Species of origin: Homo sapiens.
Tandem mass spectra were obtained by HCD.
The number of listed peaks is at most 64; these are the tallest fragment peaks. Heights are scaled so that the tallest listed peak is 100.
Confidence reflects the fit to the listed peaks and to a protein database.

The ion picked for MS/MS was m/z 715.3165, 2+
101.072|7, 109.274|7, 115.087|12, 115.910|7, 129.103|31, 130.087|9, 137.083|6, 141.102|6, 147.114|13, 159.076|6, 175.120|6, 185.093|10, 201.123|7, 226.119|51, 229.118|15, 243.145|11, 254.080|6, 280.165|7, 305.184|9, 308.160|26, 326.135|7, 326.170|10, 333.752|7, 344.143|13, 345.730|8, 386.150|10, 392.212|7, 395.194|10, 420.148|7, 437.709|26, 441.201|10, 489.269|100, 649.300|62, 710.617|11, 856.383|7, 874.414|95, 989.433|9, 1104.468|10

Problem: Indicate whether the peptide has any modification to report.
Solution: Yes, list cyclisation to pyroglutamate on the N-terminus and carbamidomethylation on C8.

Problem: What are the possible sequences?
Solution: [Gln->pyro-Glu]-QTIDDPQC[Carbamidomethyl]PSGTK
Certainty: 99%
Could also be: n/a

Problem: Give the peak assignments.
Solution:
  101.072 Imm-Q
  129.103 y1-H2O
  130.087 y1-NH3
  147.114 y1
  159.076 int GT
  185.093 a2
  201.123 int ID-CO
  226.119 int PQ
  229.118 int ID
  305.184 y3
  308.160 b3-H2O
  326.170 b3
  386.150 int PQC[Carbamidomethyl]
  392.212 y4
  437.709 y8++
  441.201 b4
  489.269 y5
  649.300 y6
  874.414 y8
  989.433 y9
  1104.468 y10

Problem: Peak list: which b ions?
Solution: b3 and b4.